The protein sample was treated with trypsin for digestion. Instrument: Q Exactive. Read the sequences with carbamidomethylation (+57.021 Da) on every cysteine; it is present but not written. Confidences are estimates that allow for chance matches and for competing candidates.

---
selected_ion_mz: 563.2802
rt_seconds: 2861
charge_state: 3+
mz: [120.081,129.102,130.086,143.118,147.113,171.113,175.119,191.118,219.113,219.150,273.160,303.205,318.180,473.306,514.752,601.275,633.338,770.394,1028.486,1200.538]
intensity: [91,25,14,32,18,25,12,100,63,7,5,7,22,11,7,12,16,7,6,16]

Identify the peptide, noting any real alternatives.
AFVAVGDSNGHCGLGVK (confidence 0.99)

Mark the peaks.
147.113: y1, 303.205: y3, 473.306: y5, 633.338: y6, 770.394: y7, 1028.486: y10, 514.752: y10(2+), 1200.538: y12, 219.113: b2, 318.180: b3, 129.102: y1-H2O, 130.086: y1-NH3, 191.118: a2, 143.118: int(VA-CO), 171.113: int(VA), 120.081: immonium F